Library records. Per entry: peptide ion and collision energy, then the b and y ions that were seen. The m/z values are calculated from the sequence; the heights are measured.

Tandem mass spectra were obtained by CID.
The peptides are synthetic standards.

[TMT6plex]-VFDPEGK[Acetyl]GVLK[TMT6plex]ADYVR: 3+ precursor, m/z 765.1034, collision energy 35
mass=329.239, height=40 "b1"
mass=437.251, height=190 "y3"
mass=476.307, height=30 "b2"
mass=547.332, height=10 "y7^2"
mass=552.278, height=10 "y4"
mass=591.334, height=759 "b3"
mass=623.315, height=20 "y5"
mass=625.377, height=30 "y9^2"
mass=657.369, height=10 "b10^2"
mass=738.940, height=130 "y11^2"
mass=803.462, height=10 "y12^2"
mass=817.429, height=50 "b5"
mass=835.998, height=30 "b11^2"
mass=851.988, height=999 "y13^2"
mass=871.516, height=30 "b12^2"
mass=874.451, height=10 "b6"
mass=909.502, height=20 "y14^2"
mass=929.030, height=390 "b13^2"
mass=980.573, height=20 "y6"
mass=983.036, height=90 "y15^2"
mass=1010.561, height=40 "b14^2"
mass=1044.556, height=10 "b7"
mass=1060.096, height=70 "b15^2"
mass=1093.657, height=30 "y7"
mass=1101.578, height=10 "b8"
mass=1249.747, height=20 "y9"

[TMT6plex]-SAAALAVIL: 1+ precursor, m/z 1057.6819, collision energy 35
mass=388.239, height=20 "b2"
mass=459.276, height=70 "b3"
mass=530.314, height=170 "b4"
mass=643.398, height=290 "b5"
mass=714.435, height=659 "b6"
mass=813.503, height=999 "b7"
mass=926.587, height=799 "b8"

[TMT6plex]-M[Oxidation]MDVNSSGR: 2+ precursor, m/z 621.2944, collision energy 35
mass=175.119, height=111 "y1"
mass=232.140, height=222 "y2"
mass=319.172, height=333 "y3"
mass=377.206, height=555 "b1"
mass=406.204, height=666 "y4"
mass=433.195, height=666 "y8^2"
mass=508.246, height=777 "b2"
mass=520.247, height=888 "y5"
mass=623.273, height=111 "b3"
mass=722.341, height=999 "b4"
mass=734.343, height=777 "y7"
mass=836.384, height=888 "b5"
mass=865.383, height=777 "y8"
mass=923.416, height=555 "b6"
mass=1010.448, height=444 "b7"
mass=1067.470, height=555 "b8"

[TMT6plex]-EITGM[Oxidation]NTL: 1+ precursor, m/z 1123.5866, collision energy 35
mass=359.213, height=270 "b1"
mass=472.297, height=589 "b2"
mass=551.249, height=10 "y5"
mass=573.345, height=549 "b3"
mass=630.366, height=360 "b4"
mass=652.297, height=50 "y6"
mass=765.381, height=200 "y7"
mass=777.401, height=420 "b5"
mass=891.444, height=470 "b6"
mass=992.492, height=999 "b7"

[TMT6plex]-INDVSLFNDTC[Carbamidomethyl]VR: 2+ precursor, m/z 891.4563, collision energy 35
mass=343.254, height=110 "b1"
mass=382.671, height=10 "y6^2"
mass=434.218, height=30 "y3"
mass=456.206, height=20 "y7^2"
mass=457.297, height=110 "b2"
mass=512.748, height=10 "y8^2"
mass=535.266, height=629 "y4"
mass=556.264, height=40 "y9^2"
mass=572.324, height=999 "b3"
mass=650.293, height=30 "y5"
mass=663.311, height=10 "y11^2"
mass=671.393, height=260 "b4"
mass=720.333, height=50 "y12^2"
mass=758.425, height=140 "b5"
mass=764.336, height=100 "y6"
mass=871.509, height=200 "b6"
mass=911.404, height=100 "y7"
mass=1018.577, height=110 "b7"
mass=1024.488, height=60 "y8"
mass=1111.520, height=240 "y9"
mass=1132.620, height=110 "b8"
mass=1210.589, height=799 "y10"
mass=1247.647, height=549 "b9"
mass=1325.615, height=40 "y11"
mass=1348.695, height=40 "b10"
mass=1439.658, height=170 "y12"
mass=1508.725, height=30 "b11"
mass=1607.794, height=50 "b12"

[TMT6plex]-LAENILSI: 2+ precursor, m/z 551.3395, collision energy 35
mass=219.134, height=421 "y2"
mass=332.218, height=158 "y3"
mass=343.254, height=26 "b1"
mass=445.302, height=26 "y4"
mass=657.377, height=26 "b4"
mass=770.461, height=368 "b5"
mass=883.545, height=999 "b6"
mass=970.577, height=79 "b7"

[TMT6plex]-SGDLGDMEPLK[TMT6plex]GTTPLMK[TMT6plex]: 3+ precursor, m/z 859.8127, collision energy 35
mass=310.704, height=15 "y3^2"
mass=317.202, height=45 "b1"
mass=359.230, height=61 "y4^2"
mass=374.224, height=45 "b2"
mass=376.276, height=454 "y1"
mass=460.278, height=30 "y6^2"
mass=488.789, height=76 "y7^2"
mass=489.251, height=666 "b3"
mass=507.316, height=136 "y2"
mass=602.335, height=136 "b4"
mass=620.400, height=91 "y3"
mass=659.356, height=121 "b5"
mass=667.418, height=257 "y8^2"
mass=717.453, height=666 "y4"
mass=723.960, height=45 "y9^2"
mass=772.486, height=999 "y10^2"
mass=774.383, height=878 "b6"
mass=801.434, height=560 "b11^2"
mass=818.501, height=288 "y5"
mass=829.945, height=318 "b12^2"
mass=837.007, height=348 "y11^2"
mass=880.469, height=121 "b13^2"
mass=902.527, height=696 "y12^2"
mass=905.424, height=121 "b7"
mass=919.548, height=288 "y6"
mass=930.992, height=227 "b14^2"
mass=960.041, height=106 "y13^2"
mass=976.570, height=590 "y7"
mass=979.519, height=30 "b15^2"
mass=988.552, height=227 "y14^2"
mass=1034.466, height=515 "b8"
mass=1036.061, height=288 "b16^2"
mass=1045.094, height=500 "y15^2"
mass=1101.581, height=182 "b17^2"
mass=1102.607, height=76 "y16^2"
mass=1131.118, height=45 "y17^2"
mass=1131.519, height=76 "b9"
mass=1244.603, height=197 "b10"
mass=1333.828, height=61 "y8"
mass=1446.912, height=30 "y9"
mass=1543.965, height=121 "y10"
mass=1860.978, height=15 "b14"

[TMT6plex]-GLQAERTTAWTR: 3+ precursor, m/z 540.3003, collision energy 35
mass=175.119, height=285 "y1"
mass=276.167, height=36 "y2"
mass=287.192, height=71 "b1"
mass=400.276, height=161 "b2"
mass=442.761, height=392 "b6^2"
mass=446.243, height=714 "y7^2"
mass=462.246, height=214 "y3"
mass=493.285, height=89 "b7^2"
mass=510.765, height=89 "y8^2"
mass=528.334, height=767 "b3"
mass=533.283, height=268 "y4"
mass=543.809, height=54 "b8^2"
mass=579.327, height=392 "b9^2"
mass=599.371, height=196 "b4"
mass=610.313, height=54 "y10^2"
mass=634.331, height=232 "y5"
mass=666.855, height=107 "y11^2"
mass=672.367, height=749 "b10^2"
mass=722.891, height=999 "b11^2"
mass=728.414, height=446 "b5"
mass=735.378, height=375 "y6"
mass=1157.648, height=18 "b9"

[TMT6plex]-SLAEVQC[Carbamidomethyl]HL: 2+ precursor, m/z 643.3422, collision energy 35
mass=269.161, height=300 "y2"
mass=317.202, height=50 "b1"
mass=429.191, height=320 "y3"
mass=430.286, height=120 "b2"
mass=501.323, height=150 "b3"
mass=557.250, height=70 "y4"
mass=577.795, height=969 "b8^2"
mass=630.366, height=569 "b4"
mass=656.318, height=140 "y5"
mass=729.434, height=519 "b5"
mass=785.361, height=60 "y6"
mass=856.398, height=90 "y7"
mass=857.493, height=999 "b6"
mass=969.482, height=40 "y8"
mass=1017.524, height=999 "b7"

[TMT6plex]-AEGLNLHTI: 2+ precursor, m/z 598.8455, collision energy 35
mass=233.150, height=10 "y2"
mass=301.207, height=20 "b1"
mass=370.208, height=60 "y3"
mass=430.250, height=30 "b2"
mass=482.774, height=400 "b7^2"
mass=483.293, height=200 "y4"
mass=487.271, height=30 "b3"
mass=533.298, height=999 "b8^2"
mass=714.398, height=170 "b5"
mass=767.441, height=10 "y7"
mass=827.482, height=519 "b6"
mass=964.541, height=40 "b7"

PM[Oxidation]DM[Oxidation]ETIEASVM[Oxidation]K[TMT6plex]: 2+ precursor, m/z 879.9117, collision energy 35
mass=360.122, height=100 "b3"
mass=376.276, height=270 "y1"
mass=507.158, height=110 "b4"
mass=523.311, height=260 "y2"
mass=562.315, height=30 "y8^2"
mass=622.380, height=250 "y3"
mass=626.836, height=20 "y9^2"
mass=636.200, height=280 "b5"
mass=700.354, height=20 "y10^2"
mass=709.412, height=599 "y4"
mass=737.248, height=120 "b6"
mass=757.868, height=60 "y11^2"
mass=780.449, height=779 "y5"
mass=831.385, height=220 "y12^2"
mass=850.332, height=320 "b7"
mass=909.491, height=999 "y6"
mass=979.375, height=190 "b8"
mass=1022.575, height=360 "y7"
mass=1050.412, height=160 "b9"
mass=1123.623, height=410 "y8"
mass=1137.444, height=40 "b10"
mass=1236.512, height=70 "b11"
mass=1252.666, height=130 "y9"
mass=1383.548, height=70 "b12"
mass=1399.701, height=70 "y10"
mass=1514.728, height=150 "y11"

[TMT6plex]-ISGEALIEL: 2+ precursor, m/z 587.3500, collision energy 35
mass=261.145, height=220 "y2"
mass=343.254, height=169 "b1"
mass=374.229, height=119 "y3"
mass=430.286, height=34 "b2"
mass=487.308, height=68 "b3"
mass=558.350, height=406 "y5"
mass=616.350, height=34 "b4"
mass=687.387, height=68 "b5"
mass=800.472, height=440 "b6"
mass=831.446, height=34 "y8"
mass=913.556, height=999 "b7"
mass=1042.598, height=51 "b8"

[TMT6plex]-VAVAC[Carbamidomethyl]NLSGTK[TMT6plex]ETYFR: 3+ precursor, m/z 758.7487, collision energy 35
mass=322.187, height=29 "y2"
mass=329.239, height=217 "b1"
mass=400.276, height=217 "b2"
mass=485.251, height=29 "y3"
mass=499.344, height=232 "b3"
mass=536.803, height=43 "y6^2"
mass=570.381, height=203 "b4"
mass=586.298, height=319 "y4"
mass=587.327, height=130 "y7^2"
mass=615.838, height=101 "y8^2"
mass=659.354, height=174 "y9^2"
mass=715.341, height=87 "y5"
mass=715.896, height=188 "y10^2"
mass=730.412, height=217 "b5"
mass=772.917, height=72 "y11^2"
mass=780.453, height=101 "b11^2"
mass=844.455, height=405 "b6"
mass=852.932, height=130 "y12^2"
mass=888.451, height=304 "y13^2"
mass=895.498, height=174 "b13^2"
mass=937.985, height=333 "y14^2"
mass=957.539, height=159 "b7"
mass=973.504, height=999 "y15^2"
mass=977.029, height=130 "b14^2"
mass=1044.571, height=72 "b8"
mass=1050.564, height=463 "b15^2"
mass=1072.599, height=43 "y6"
mass=1173.646, height=58 "y7"
mass=1202.640, height=14 "b10"
mass=1230.668, height=72 "y8"
mass=1317.700, height=101 "y9"
mass=1430.784, height=14 "y10"
mass=1704.858, height=14 "y12"

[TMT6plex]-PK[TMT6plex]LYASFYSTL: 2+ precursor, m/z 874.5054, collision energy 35
mass=483.245, height=20 "y4"
mass=516.336, height=130 "b5^2"
mass=559.852, height=260 "b6^2"
mass=630.313, height=70 "y5"
mass=633.387, height=659 "b7^2"
mass=684.481, height=80 "b2"
mass=711.398, height=10 "y10^2"
mass=714.918, height=999 "b8^2"
mass=717.345, height=130 "y6"
mass=758.434, height=899 "b9^2"
mass=788.383, height=20 "y7"
mass=797.565, height=110 "b3"
mass=808.958, height=380 "b10^2"
mass=951.446, height=10 "y8"
mass=960.628, height=80 "b4"
mass=1031.665, height=120 "b5"
mass=1118.697, height=100 "b6"
mass=1265.766, height=80 "b7"
mass=1421.788, height=10 "y10"
mass=1428.829, height=50 "b8"
mass=1515.861, height=20 "b9"